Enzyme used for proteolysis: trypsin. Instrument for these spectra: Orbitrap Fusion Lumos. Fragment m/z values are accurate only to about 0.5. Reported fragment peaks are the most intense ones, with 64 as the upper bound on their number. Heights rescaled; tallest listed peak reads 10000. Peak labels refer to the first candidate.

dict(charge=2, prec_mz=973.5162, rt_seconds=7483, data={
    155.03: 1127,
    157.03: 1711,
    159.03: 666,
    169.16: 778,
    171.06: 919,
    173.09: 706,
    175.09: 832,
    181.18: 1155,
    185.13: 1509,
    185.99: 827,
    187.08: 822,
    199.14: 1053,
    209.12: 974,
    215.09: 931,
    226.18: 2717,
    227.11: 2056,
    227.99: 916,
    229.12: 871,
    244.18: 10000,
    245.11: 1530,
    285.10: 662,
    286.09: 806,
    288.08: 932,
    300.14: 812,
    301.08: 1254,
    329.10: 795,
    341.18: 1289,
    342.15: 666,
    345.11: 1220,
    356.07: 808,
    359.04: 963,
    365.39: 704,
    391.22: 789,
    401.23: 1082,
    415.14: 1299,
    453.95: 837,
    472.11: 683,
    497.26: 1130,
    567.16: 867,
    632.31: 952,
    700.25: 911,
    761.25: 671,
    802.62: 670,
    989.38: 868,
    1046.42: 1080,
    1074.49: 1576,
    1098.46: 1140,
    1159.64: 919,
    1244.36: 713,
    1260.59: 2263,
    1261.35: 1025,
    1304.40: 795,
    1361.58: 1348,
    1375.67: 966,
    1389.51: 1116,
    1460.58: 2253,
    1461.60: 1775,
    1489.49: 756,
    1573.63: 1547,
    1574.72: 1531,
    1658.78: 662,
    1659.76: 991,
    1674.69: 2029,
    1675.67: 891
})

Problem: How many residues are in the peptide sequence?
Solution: It contains 18 residues.

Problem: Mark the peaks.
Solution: 157.03 a2, 185.13 b2, 226.18 y2-H2O, 244.18 y2, 300.14 b3, 345.11 y3, 415.14 b4, 453.95 b5-H2O, 472.11 b5, 567.16 b6-H2O, 700.25 b7, 1098.46 b10, 1361.58 y12, 1389.51 b13

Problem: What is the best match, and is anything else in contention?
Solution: LADDGLDELRFSGVLTPK
Chance of being right: 0.99

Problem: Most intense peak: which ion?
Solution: That peak, m/z 244.18, is y2: the last 2 residues (PK), charge 1+.